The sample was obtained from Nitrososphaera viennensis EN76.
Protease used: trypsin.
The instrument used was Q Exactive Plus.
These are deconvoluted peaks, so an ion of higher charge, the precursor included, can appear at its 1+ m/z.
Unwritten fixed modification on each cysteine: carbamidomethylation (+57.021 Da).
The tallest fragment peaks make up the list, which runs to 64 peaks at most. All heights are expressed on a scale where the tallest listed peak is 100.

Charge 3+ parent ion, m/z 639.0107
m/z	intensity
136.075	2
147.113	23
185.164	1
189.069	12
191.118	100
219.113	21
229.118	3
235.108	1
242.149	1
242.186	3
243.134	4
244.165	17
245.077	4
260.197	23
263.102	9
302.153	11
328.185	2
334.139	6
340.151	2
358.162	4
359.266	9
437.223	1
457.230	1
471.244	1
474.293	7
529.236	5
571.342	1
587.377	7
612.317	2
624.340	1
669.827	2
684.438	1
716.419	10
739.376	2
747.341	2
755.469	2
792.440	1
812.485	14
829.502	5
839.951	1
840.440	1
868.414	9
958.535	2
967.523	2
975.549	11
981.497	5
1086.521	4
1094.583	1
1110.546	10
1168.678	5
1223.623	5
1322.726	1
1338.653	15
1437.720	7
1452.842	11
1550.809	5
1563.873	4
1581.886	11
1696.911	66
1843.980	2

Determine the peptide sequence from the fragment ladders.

The precursor ion at m/z 639.0107 carries charge 3+, so its neutral mass is 1914.010 Da.

Take water plus a proton (19.018) as the start and read the y series from the C-terminus:
y1 147.113: +128.095 = K
y2 260.197: +113.084 = L/I
y3 359.266: +99.069 = V
y4 474.293: +115.027 = D
y5 587.377: +113.084 = L/I
y6 716.419: +129.042 = E
y7 829.502: +113.083 = L/I
y 1168.678: +339.176 = a stretch that the mass alone does not identify
y 1452.842: +284.164 = a gap that fits Q + R (order open)
y 1581.886: +129.044 = E
y 1696.911: +115.025 = D
y 1843.980: +147.069 = F
From the end of the y ladder to the whole peptide (MH+): 71.04 = A

b series, N-terminal end first, starting from the mass of a proton (1.007):
b2 219.113: +218.106 = a gap that fits A + F (order open)
b3 334.139: +115.026 = D
b 747.341: +413.202 = a stretch that the mass alone does not identify
b 1086.521: +339.180 = a stretch that the mass alone does not identify

These singly charged ions give only part of the sequence: AFDE<gap 284.164><gap 339.180>LELDVLK. I and L are not distinguished.

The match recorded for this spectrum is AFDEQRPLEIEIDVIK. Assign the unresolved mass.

284.164 Da is QR, whose residues add up to 284.160.
339.180 Da is PLE, whose residues add up to 339.179.
Calculated mass 1914.010 Da; observed 1914.010 Da.

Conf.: almost certain, 99%
Fragment assignments: 147.113 = y1 | 191.118 = a2 | 219.113 = b2 | 229.118 = internal-ID | 235.108 = internal-FD-CO | 242.186 = y2-H2O | 243.134 = internal-LE | 245.077 = internal-DE | 260.197 = y2 | 263.102 = internal-FD | 328.185 = internal-IDV | 334.139 = b3 | 340.151 = internal-EID-H2O | 358.162 = internal-EID | 359.266 = y3 | 457.230 = internal-EIDV | 471.244 = internal-IEID | 474.293 = y4 | 529.236 = internal-DEQR | 587.377 = y5 | 716.419 = y6 | 747.341 = b6 | 829.502 = y7 | 839.951 = y14-H2O++ | 840.440 = y14-NH3++ | 1086.521 = b9 | 1168.678 = y10 | 1452.842 = y12 | 1563.873 = y13-H2O | 1581.886 = y13 | 1696.911 = y14 | 1843.980 = y15